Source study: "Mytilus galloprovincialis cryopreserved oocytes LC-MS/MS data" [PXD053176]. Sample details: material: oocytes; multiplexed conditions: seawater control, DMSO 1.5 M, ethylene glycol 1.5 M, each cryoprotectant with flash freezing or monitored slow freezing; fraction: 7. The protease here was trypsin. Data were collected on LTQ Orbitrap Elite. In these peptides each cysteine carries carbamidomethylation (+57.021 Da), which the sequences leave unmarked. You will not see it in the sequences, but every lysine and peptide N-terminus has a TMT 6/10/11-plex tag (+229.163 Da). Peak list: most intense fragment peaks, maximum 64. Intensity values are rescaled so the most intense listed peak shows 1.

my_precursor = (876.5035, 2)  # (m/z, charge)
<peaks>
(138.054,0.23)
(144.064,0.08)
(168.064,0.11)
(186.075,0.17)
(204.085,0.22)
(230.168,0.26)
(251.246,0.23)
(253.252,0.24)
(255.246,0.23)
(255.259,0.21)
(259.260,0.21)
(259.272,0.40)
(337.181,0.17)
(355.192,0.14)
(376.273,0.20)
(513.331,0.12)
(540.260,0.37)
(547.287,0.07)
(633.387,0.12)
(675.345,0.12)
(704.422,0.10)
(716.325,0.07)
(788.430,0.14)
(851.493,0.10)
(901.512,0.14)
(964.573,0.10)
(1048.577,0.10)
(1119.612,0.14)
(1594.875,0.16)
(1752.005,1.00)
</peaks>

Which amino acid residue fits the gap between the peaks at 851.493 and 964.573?
Gap 113.080: leucine or isoleucine (L/I), residue mass 113.084.

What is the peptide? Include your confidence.
STEQILFAWAK
Conf.: confident

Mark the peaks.
intact tag (230.17), y1 (376.27), b3 (547.29), y3 (633.39), b4 (675.35), y4 (704.42), b5 (788.43), y5 (851.49), b6 (901.51), y6 (964.57), b7 (1048.58), b8 (1119.61), precursor (1752.01)

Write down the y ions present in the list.
y1, y3, y4, y5 and y6.

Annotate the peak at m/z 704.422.
The signal at m/z 704.422 is annotated y4: the last 4 residues (AWAK), charge 1+.

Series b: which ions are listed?
b3, b4, b5, b6, b7 and b8.